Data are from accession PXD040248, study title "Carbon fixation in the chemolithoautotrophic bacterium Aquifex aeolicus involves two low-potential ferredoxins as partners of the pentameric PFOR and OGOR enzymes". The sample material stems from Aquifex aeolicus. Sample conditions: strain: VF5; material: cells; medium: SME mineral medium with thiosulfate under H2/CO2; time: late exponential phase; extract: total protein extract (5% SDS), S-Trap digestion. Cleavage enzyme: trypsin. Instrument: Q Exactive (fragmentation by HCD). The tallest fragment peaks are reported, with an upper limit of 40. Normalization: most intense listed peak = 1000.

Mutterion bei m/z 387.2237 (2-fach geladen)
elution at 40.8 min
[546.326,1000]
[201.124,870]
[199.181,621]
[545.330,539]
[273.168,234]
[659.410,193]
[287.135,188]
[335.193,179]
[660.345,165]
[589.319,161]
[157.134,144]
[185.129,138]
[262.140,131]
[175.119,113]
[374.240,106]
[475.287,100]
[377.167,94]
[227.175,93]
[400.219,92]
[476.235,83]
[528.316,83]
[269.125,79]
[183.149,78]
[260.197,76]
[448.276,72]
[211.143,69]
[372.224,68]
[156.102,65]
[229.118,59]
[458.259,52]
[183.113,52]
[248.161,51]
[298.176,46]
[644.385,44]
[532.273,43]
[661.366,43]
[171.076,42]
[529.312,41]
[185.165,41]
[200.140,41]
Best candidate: IALVDDK
Conf.: fairly confident, 90%
Elemental formula: C34H60N8O12 | Monoisotopic mass: 772.4331 Da | Precursor error: -0.3 ppm | Bonds covered: 4 of 6 | Protein match: Phosphoglucomutase/phosphomannomutase (pmu, O66791) | Protein's organism: Aquifex aeolicus | Residues the ladder does not order: I1-A2, D6-K7
Fragment assignments:
  589.319 y5
  157.134 a2
  185.129 b2
  262.140 y2
  377.167 y3
  476.235 y4
Probably mixed in: LIATNLK (2+), giving b2 227.175, y2 260.197, y3 374.240, y4 475.287, y5 546.326, y6 659.410